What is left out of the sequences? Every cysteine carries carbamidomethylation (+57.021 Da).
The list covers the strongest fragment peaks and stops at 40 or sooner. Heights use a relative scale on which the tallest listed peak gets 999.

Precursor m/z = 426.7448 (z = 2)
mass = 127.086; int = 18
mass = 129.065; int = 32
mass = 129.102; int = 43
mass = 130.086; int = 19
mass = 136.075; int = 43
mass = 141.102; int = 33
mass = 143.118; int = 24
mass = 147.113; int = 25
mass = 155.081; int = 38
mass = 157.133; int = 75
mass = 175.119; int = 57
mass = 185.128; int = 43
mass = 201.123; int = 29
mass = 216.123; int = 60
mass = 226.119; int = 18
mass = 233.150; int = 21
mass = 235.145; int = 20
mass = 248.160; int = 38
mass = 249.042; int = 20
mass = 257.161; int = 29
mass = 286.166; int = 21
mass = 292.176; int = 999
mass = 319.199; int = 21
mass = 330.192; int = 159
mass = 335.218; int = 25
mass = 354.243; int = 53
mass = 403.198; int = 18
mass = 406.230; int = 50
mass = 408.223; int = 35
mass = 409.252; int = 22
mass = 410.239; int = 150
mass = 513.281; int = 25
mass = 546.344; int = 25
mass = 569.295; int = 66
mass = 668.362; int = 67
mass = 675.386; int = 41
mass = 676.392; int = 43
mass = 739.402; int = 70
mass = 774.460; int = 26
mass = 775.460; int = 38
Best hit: IAVYSATK
P(correct): 0.99
Modifications: none
Theoretical neutral mass: 851.4753 Da
Intensity explained: 21%
Bonds covered: 7 of 7
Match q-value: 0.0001
Protein: Probable short-chain type dehydrogenase/reductase (Rv1882c, O07749)
Location: 147-154
Precursor neutral mass: 851.475 Da
Order not shown by the fragments: none
Annotated peaks: 147.113 [y1], 248.160 [y2], 319.199 [y3], 406.230 [y4], 569.295 [y5], 668.362 [y6], 739.402 [y7], 185.128 [b2], 129.102 [y1-H2O], 130.086 [y1-NH3], 157.133 [a2], 136.075 [imm Y]

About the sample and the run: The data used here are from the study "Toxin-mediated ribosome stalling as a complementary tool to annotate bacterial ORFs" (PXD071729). Derived from Mycobacterium tuberculosis H37Rv. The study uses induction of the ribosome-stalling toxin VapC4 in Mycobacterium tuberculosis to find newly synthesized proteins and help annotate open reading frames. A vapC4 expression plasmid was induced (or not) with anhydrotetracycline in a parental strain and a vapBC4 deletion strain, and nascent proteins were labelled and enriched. Peptides were generated by digestion with trypsin. Data acquired on Orbitrap Eclipse.